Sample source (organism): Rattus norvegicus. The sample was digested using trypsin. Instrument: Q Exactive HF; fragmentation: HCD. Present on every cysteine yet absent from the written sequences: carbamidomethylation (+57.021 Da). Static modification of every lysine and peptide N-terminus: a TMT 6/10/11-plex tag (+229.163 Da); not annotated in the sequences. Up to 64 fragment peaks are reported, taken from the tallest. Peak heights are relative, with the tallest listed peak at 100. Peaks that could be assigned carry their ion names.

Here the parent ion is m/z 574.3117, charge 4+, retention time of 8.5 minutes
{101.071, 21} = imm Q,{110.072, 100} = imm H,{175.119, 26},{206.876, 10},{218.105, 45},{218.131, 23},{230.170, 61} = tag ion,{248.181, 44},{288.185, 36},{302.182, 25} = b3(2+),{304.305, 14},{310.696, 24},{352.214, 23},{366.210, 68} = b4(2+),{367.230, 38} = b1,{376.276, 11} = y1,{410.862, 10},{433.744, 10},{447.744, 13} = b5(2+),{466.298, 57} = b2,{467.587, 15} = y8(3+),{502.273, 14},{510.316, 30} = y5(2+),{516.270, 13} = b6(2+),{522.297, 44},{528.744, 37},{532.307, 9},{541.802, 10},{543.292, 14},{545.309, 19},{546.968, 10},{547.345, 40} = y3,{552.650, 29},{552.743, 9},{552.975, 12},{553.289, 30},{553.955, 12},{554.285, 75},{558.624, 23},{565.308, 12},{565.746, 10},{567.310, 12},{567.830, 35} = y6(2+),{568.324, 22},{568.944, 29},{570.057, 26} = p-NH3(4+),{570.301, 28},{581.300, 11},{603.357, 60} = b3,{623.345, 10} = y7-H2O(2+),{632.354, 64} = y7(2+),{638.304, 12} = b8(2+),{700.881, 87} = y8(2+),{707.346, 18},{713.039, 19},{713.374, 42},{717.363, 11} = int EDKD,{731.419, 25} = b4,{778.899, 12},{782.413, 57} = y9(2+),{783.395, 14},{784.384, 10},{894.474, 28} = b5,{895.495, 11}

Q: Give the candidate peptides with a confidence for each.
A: HVHQYHEDKDNGK
ID confidence: confident

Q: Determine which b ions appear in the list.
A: b1, b2, b3, b4, b5, b6 and b8.

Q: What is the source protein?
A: Endoplasmic reticulum lectin (Erlec1, A6JQD3), residues 360 to 372.